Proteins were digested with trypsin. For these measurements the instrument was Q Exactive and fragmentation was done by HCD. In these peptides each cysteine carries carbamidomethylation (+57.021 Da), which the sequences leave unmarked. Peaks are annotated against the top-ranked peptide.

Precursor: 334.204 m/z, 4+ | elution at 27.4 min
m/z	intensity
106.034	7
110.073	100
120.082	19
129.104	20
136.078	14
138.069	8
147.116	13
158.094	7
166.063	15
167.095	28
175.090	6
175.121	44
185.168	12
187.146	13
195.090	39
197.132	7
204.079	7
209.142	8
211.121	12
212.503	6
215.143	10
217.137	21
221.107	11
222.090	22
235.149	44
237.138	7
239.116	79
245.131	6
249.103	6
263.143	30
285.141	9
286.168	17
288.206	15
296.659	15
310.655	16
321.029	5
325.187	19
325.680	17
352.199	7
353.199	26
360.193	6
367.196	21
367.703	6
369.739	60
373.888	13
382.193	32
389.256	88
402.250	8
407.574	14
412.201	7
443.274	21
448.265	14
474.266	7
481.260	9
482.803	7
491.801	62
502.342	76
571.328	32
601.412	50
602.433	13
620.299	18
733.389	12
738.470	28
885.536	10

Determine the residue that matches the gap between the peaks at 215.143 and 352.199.
For a gap of 137.056, the match is histidine (H), with residue mass 137.059.

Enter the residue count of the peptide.
Peptide length = 11 residues.

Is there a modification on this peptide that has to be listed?
No modifications to list.

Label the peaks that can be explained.
- y1, 175.121
- y2, 288.206
- y3, 389.256
- y4, 502.342
- y5, 601.412
- y6, 738.470
- y6++, 369.739
- y7, 885.536
- y7++, 443.274
- y8++, 491.801
- y9+++, 373.888
- y10+++, 407.574
- b2, 215.143
- b3, 352.199
- b6, 733.389
- b6++, 367.196
- b6+++, 245.131
- y1-NH3, 158.094
- y8-H2O++, 482.803
- b2-H2O, 197.132
- b10-H2O++, 571.328
- a2, 187.146
- int(HV-CO), 209.142
- int(TH-CO), 211.121
- int(TH-H2O), 221.107
- int(HV), 237.138
- int(TH), 239.116
- int(HPF), 382.193
- int(PFHV), 481.260
- immonium H, 110.073
- immonium F, 120.082

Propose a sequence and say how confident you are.
ITHPFHVITLR, 99%

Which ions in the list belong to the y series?
y1, y2, y3, y4, y5, y6, y7, y8, y9 and y10.

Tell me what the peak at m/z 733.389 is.
m/z 733.389 is assigned as b6, that is, the first 6 residues (ITHPFH), charge 1+.

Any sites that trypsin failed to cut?
None present.